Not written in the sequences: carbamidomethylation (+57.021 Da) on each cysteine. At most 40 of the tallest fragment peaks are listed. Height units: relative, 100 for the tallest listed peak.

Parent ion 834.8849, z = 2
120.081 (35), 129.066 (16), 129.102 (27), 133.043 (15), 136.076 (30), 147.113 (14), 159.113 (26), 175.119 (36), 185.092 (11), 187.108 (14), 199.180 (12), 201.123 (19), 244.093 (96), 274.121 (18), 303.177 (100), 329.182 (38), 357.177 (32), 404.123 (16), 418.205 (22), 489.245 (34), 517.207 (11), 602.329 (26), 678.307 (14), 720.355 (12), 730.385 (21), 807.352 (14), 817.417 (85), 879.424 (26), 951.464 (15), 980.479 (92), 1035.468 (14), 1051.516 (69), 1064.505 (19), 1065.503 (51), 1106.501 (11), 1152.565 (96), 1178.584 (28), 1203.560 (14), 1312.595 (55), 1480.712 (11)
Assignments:
303.177,y2
244.093,b3
1152.565,y10
980.479,y8
817.417,y7
1051.516,y9
1312.595,y11
329.182,a4
175.119,y1
489.245,y4
357.177,b4
136.076,imm Y
602.329,y5
418.205,y3
730.385,y6
274.121,int LC
129.066,b2
133.043,imm C(cam)
517.207,b5
Peptide: GADLCTAYSQLADQR, probability 99%
Modified residues: only the fixed ones
Molecular formula: C68H109N21O26S
Monoisotopic mass: 1667.7573 Da
Share of listed intensity explained: 69%
Taxon: Giardia intestinalis

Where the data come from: Sampled organism(s): Giardia lamblia ATCC 50803. Sample details: material: trophozoite cells; medium: TYI-S-33; strain: WB-C6; genotype: parental, metronidazole sensitive. Proteolytic enzyme: trypsin. The peptide ions were fragmented by HCD; the mass spectrometer was Q Exactive Plus.